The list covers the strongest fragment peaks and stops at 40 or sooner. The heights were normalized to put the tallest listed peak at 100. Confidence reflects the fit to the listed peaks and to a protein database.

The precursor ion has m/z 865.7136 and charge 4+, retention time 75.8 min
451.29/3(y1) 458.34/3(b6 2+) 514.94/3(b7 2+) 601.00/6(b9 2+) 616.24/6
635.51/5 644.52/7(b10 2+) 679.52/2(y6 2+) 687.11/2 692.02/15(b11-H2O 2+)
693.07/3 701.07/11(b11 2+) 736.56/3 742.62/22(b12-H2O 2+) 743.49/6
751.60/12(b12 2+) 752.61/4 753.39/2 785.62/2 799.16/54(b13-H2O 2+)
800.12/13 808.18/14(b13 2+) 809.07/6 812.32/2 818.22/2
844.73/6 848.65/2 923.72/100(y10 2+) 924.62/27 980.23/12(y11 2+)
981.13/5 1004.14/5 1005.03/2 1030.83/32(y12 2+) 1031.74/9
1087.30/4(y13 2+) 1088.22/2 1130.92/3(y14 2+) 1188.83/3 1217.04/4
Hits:
1. [TMTpro]-HSTGIDIGDSLTIPDEFTEDEK[TMTpro]K[TMTpro] | 0.99
Modified residues: a TMTpro tag on the N-terminus, a TMTpro tag on K22 and a TMTpro tag on K23
Precursor error: +0.4 ppm
Species: Homo sapiens
Precursor neutral mass: 3458.825 Da
Residues the ladder does not order: H1-D6, G8-D9, P14-F17, T18-K22

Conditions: Organism: Homo sapiens. Conditions of this sample: material: retina (macular punch inferior to fovea); mixed in multiplex: post-mortem interval 12 h and 18 h, 7 donors; fraction: high pH fraction 23% acetonitrile. Proteins were digested with trypsin. For these measurements the instrument was Orbitrap Eclipse and fragmentation was done by CID. The fragment scans are low resolution (about ±0.5 m/z).